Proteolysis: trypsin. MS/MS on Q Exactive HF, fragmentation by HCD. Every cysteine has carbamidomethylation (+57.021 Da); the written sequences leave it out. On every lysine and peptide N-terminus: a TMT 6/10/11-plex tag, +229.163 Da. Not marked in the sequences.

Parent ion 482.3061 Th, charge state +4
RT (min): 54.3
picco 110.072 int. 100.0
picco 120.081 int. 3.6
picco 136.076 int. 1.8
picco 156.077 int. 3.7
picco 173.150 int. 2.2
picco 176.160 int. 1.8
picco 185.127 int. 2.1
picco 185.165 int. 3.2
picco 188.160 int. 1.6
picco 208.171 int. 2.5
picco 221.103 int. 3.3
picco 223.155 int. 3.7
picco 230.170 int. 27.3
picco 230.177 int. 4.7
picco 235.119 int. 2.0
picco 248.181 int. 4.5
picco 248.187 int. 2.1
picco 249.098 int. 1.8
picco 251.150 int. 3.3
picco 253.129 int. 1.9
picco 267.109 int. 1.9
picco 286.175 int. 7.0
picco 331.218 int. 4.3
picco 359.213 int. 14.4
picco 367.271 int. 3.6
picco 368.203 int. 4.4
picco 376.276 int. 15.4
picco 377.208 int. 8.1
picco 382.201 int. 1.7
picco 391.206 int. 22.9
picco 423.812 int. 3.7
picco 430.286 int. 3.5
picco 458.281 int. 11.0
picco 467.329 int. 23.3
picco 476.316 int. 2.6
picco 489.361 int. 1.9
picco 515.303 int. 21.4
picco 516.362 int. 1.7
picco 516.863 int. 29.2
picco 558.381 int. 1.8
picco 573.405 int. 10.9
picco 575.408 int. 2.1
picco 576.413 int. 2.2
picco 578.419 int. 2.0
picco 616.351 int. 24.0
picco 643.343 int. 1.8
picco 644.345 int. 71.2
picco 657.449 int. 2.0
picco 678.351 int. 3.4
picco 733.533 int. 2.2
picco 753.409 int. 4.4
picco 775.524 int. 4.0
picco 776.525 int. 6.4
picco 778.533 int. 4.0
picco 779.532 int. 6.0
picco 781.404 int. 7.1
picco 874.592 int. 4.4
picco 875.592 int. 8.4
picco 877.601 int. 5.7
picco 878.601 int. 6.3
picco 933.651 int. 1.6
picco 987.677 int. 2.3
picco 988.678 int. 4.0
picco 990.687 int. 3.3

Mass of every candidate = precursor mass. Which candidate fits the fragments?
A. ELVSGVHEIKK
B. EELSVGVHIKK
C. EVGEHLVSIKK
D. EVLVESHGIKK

C. The b and y ions that match come to 5 for A, 5 for B, 14 for C and 6 for D.

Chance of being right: 0.99
Explained peaks:
Imm-H: 110.072
int HL-CO: 223.155
tag ion: 230.170
int EH-H2O: 249.098
int HL: 251.150
int EH: 267.109
a1: 331.218
b1: 359.213
y2(2+): 367.271
y1: 376.276
b5-H2O(2+): 382.201
b5(2+): 391.206
y3(2+): 423.812
a2: 430.286
b2: 458.281
y4(2+): 467.329
b3: 515.303
y5(2+): 516.863
int SIK: 558.381
y6(2+): 573.405
a4: 616.351
b4: 644.345
int VSIK: 657.449
y2: 733.533
a5: 753.409
b5: 781.404
y4: 933.651